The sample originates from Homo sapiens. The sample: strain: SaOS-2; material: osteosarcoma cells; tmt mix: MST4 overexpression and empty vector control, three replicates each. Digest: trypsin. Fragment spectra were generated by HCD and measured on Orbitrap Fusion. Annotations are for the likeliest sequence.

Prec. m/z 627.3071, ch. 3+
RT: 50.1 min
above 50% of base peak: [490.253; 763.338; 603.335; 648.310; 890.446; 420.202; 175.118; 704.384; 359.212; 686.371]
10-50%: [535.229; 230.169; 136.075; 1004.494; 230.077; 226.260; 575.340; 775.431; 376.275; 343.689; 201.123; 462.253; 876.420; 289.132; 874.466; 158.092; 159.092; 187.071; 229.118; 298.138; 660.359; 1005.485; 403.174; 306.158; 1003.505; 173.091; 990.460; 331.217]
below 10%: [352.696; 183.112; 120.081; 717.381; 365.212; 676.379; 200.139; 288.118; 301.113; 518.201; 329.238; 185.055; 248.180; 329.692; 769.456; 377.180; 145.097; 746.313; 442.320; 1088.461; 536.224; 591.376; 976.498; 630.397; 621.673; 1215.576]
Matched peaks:
- y1 +R, 175.12
- y2 +M, 306.16
- y3 +N, 420.20
- y4 +D, 535.23
- y5 +I, 648.31
- y6 +D, 763.34
- y7 +L, 876.42
- y8 +N, 990.46
- b1 +(+229.16)-E, 359.21
- b2 +M, 490.25
- b3 +L, 603.34
- b4 +T, 704.38
- b6 +AD, 890.45
- b7 +N, 1004.49
- y1-NH3, 158.09
- y2-NH3, 289.13
- y3-NH3, 403.17
- y4-NH3, 518.20
- y6-NH3, 746.31
- y9-NH3, 1088.46
- b4-H2O, 686.37
- b9-NH3, 1215.58
- a1, 331.22
- a2, 462.25
- a3, 575.34
- a7, 976.50
- internal TA-CO, 145.10
- internal TA, 173.09
- internal AD, 187.07
- internal LD-CO, 201.12
- internal LD, 229.12
- internal DN, 230.08
- internal TAD, 288.12
- internal ADN, 301.11
- whole tag, 230.17
Proposed sequence: (+229.16)-EMLTADNLDIDNMR
Confidence: secure, 99%
Modified residues: a TMT 6/10/11-plex tag on the N-terminus | Formula: C74[13C]4H131N20[15N]O28S2 | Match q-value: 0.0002 | Source protein: Pseudouridylate synthase 7 homolog (PUS7, Q96PZ0) | Protein positions: 549-562 | Species: Homo sapiens | Neutral mass: 1878.899 Da